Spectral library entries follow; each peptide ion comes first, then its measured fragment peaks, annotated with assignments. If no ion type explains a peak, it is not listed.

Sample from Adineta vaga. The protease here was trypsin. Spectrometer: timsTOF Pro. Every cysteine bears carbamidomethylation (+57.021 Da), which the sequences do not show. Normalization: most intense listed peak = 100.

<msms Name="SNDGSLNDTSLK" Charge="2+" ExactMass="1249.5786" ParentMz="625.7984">
<ions>
<ion MZ="1250.584" ab="39" assignment="parent"/>
<ion MZ="1049.515" ab="100" assignment="y10"/>
<ion MZ="1031.490" ab="13" assignment="y10-H2O"/>
<ion MZ="934.485" ab="87" assignment="y9"/>
<ion MZ="877.461" ab="48" assignment="y8"/>
<ion MZ="790.430" ab="62" assignment="y7"/>
<ion MZ="773.395" ab="7" assignment="y7-NH3"/>
<ion MZ="677.347" ab="83" assignment="y6"/>
<ion MZ="574.249" ab="7" assignment="b6"/>
<ion MZ="563.308" ab="21" assignment="y5"/>
<ion MZ="557.220" ab="7" assignment="b6-NH3"/>
<ion MZ="448.281" ab="11" assignment="y4"/>
<ion MZ="444.140" ab="9" assignment="b5-NH3"/>
<ion MZ="357.106" ab="8" assignment="b4-NH3"/>
<ion MZ="356.122" ab="9" assignment="b4-H2O"/>
<ion MZ="347.229" ab="9" assignment="y3"/>
<ion MZ="300.087" ab="17" assignment="b3-NH3"/>
</ions>
</msms>
Estimated probability: 0.99

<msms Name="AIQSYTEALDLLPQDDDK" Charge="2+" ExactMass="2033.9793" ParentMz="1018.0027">
<ions>
<ion MZ="1850.874" ab="8" assignment="y16"/>
<ion MZ="1832.861" ab="5" assignment="y16-H2O"/>
<ion MZ="1472.716" ab="8" assignment="y13"/>
<ion MZ="1371.662" ab="2" assignment="y12"/>
<ion MZ="1318.687" ab="3" assignment="b12"/>
<ion MZ="1300.671" ab="3" assignment="b12-H2O"/>
<ion MZ="1242.628" ab="8" assignment="y11"/>
<ion MZ="1205.607" ab="7" assignment="b11"/>
<ion MZ="1187.599" ab="6" assignment="b11-H2O"/>
<ion MZ="1092.526" ab="4" assignment="b10"/>
<ion MZ="1059.509" ab="6" assignment="y9 isotope"/>
<ion MZ="1058.501" ab="5" assignment="y9"/>
<ion MZ="977.498" ab="9" assignment="b9"/>
<ion MZ="959.473" ab="2" assignment="b9-H2O"/>
<ion MZ="943.464" ab="6" assignment="y8"/>
<ion MZ="864.407" ab="11" assignment="b8"/>
<ion MZ="847.380" ab="4" assignment="b8-NH3"/>
<ion MZ="846.406" ab="2" assignment="b8-H2O"/>
<ion MZ="830.392" ab="21" assignment="y7"/>
<ion MZ="793.370" ab="6" assignment="b7"/>
<ion MZ="775.364" ab="6" assignment="b7-H2O"/>
<ion MZ="717.306" ab="100" assignment="y6"/>
<ion MZ="664.327" ab="11" assignment="b6"/>
<ion MZ="646.320" ab="5" assignment="b6-H2O"/>
<ion MZ="620.251" ab="2" assignment="y5"/>
<ion MZ="571.199" ab="3" assignment="internal-PQDDD"/>
<ion MZ="563.281" ab="3" assignment="b5"/>
<ion MZ="545.273" ab="4" assignment="b5-H2O"/>
<ion MZ="535.288" ab="4" assignment="a5"/>
<ion MZ="492.194" ab="4" assignment="y4"/>
<ion MZ="400.222" ab="2" assignment="b4"/>
<ion MZ="382.208" ab="3" assignment="b4-H2O"/>
<ion MZ="313.185" ab="2" assignment="b3"/>
</ions>
</msms>
Estimated probability: 0.99

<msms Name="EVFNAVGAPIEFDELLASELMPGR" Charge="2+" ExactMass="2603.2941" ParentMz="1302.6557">
<ions>
<ion MZ="2604.302" ab="100" assignment="parent"/>
<ion MZ="2376.190" ab="5" assignment="y22"/>
<ion MZ="2229.125" ab="4" assignment="y21"/>
<ion MZ="2115.084" ab="1" assignment="y20"/>
<ion MZ="2044.043" ab="3" assignment="y19"/>
<ion MZ="1816.915" ab="3" assignment="y16"/>
<ion MZ="1606.780" ab="1" assignment="y14"/>
<ion MZ="1330.668" ab="1" assignment="y12"/>
<ion MZ="1215.641" ab="1" assignment="y11"/>
<ion MZ="1127.576" ab="2" assignment="b11"/>
<ion MZ="1086.598" ab="1" assignment="y10"/>
<ion MZ="998.532" ab="2" assignment="b10"/>
<ion MZ="973.517" ab="6" assignment="y9"/>
<ion MZ="860.428" ab="8" assignment="y8"/>
<ion MZ="788.392" ab="36" assignment="b8"/>
<ion MZ="771.367" ab="12" assignment="b8-NH3"/>
<ion MZ="770.384" ab="2" assignment="b8-H2O"/>
<ion MZ="760.402" ab="3" assignment="a8"/>
<ion MZ="717.359" ab="6" assignment="b7"/>
<ion MZ="702.361" ab="4" assignment="y6"/>
<ion MZ="700.330" ab="3" assignment="b7-NH3"/>
<ion MZ="699.350" ab="2" assignment="b7-H2O"/>
<ion MZ="660.337" ab="19" assignment="b6"/>
<ion MZ="643.309" ab="5" assignment="b6-NH3"/>
<ion MZ="642.326" ab="2" assignment="b6-H2O"/>
<ion MZ="632.341" ab="4" assignment="a6"/>
<ion MZ="573.320" ab="4" assignment="y5"/>
<ion MZ="561.267" ab="16" assignment="b5"/>
<ion MZ="533.275" ab="2" assignment="a5"/>
<ion MZ="490.233" ab="3" assignment="b4"/>
<ion MZ="460.234" ab="8" assignment="y4"/>
<ion MZ="329.194" ab="19" assignment="y3"/>
</ions>
</msms>
Estimated probability: 0.99

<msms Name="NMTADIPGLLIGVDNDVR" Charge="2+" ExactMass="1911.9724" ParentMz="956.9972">
<ions>
<ion MZ="1267.703" ab="100" assignment="y12"/>
<ion MZ="1026.529" ab="9" assignment="b10"/>
<ion MZ="1000.544" ab="12" assignment="y9"/>
<ion MZ="913.446" ab="6" assignment="b9"/>
<ion MZ="887.458" ab="20" assignment="y8"/>
<ion MZ="774.375" ab="27" assignment="y7"/>
<ion MZ="743.344" ab="4" assignment="b7"/>
<ion MZ="717.357" ab="5" assignment="y6"/>
<ion MZ="646.285" ab="50" assignment="b6"/>
<ion MZ="634.353" ab="16" assignment="y12²⁺"/>
<ion MZ="628.267" ab="40" assignment="b6-H2O"/>
<ion MZ="618.293" ab="28" assignment="y5"/>
<ion MZ="600.267" ab="18" assignment="y5-H2O"/>
<ion MZ="533.204" ab="51" assignment="b5"/>
<ion MZ="516.177" ab="8" assignment="b5-NH3"/>
<ion MZ="515.192" ab="17" assignment="b5-H2O"/>
<ion MZ="503.259" ab="5" assignment="y4"/>
<ion MZ="400.166" ab="6" assignment="b4-H2O"/>
<ion MZ="381.250" ab="4" assignment="internal-IPGL"/>
<ion MZ="347.138" ab="5" assignment="b3"/>
<ion MZ="329.129" ab="4" assignment="b3-H2O"/>
<ion MZ="288.120" ab="7" assignment="internal-TAD"/>
</ions>
</msms>
Estimated probability: 0.99

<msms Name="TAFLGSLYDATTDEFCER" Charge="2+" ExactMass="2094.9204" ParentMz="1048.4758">
<ions>
<ion MZ="2095.932" ab="100" assignment="parent"/>
<ion MZ="1923.845" ab="13" assignment="y16"/>
<ion MZ="1406.554" ab="4" assignment="y11"/>
<ion MZ="1243.491" ab="5" assignment="y10"/>
<ion MZ="1128.472" ab="4" assignment="y9"/>
<ion MZ="1057.421" ab="7" assignment="y8"/>
<ion MZ="1039.963" ab="7" assignment="parent-NH3²⁺"/>
<ion MZ="956.380" ab="3" assignment="y7"/>
<ion MZ="855.329" ab="4" assignment="y6"/>
<ion MZ="835.435" ab="4" assignment="b8-H2O"/>
<ion MZ="740.306" ab="2" assignment="y5"/>
<ion MZ="690.382" ab="3" assignment="b7"/>
<ion MZ="672.374" ab="5" assignment="b7-H2O"/>
<ion MZ="662.385" ab="2" assignment="a7"/>
<ion MZ="611.260" ab="4" assignment="y4"/>
<ion MZ="577.300" ab="3" assignment="b6"/>
<ion MZ="559.285" ab="5" assignment="b6-H2O"/>
<ion MZ="490.269" ab="2" assignment="b5"/>
<ion MZ="464.193" ab="3" assignment="y3"/>
<ion MZ="433.244" ab="3" assignment="b4"/>
<ion MZ="320.161" ab="2" assignment="b3"/>
</ions>
</msms>
Estimated probability: 0.99